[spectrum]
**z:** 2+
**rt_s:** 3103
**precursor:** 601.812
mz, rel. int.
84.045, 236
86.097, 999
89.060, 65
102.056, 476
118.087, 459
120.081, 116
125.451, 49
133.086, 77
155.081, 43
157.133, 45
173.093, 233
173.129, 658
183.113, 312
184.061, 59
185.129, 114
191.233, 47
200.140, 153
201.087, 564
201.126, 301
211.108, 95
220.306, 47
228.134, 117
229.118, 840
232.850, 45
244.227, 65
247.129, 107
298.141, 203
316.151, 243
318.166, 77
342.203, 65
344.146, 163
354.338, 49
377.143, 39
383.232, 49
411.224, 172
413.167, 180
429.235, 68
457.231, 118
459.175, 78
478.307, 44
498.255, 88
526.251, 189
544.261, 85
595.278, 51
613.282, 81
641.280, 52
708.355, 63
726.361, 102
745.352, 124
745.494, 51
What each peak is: 118.087 (y1+), 247.129 (y2+), 318.166 (y3+), 229.118 (b2+), 344.146 (b3+), 457.231 (b4+), 211.108 (b2-H2O+), 641.280 (b6-H2O+), 201.126 (a2+), 316.151 (a3+), 429.235 (a4+), 342.203 (internal LDL), 84.045 (immonium E-H2O), 86.097 (immonium L/I), 102.056 (immonium E)
Sequences that fit: {"DLDLDSIIAEV": "high, 98%"}
Modified residues: none
Monoisotopic mass: 1201.6078 Da
Matched intensity: 49%
Order taken from the database: D1-L2, D5-I8

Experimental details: Digestion protease: trypsin. The mass spectrometer used was Q Exactive HF, with HCD as the fragmentation method.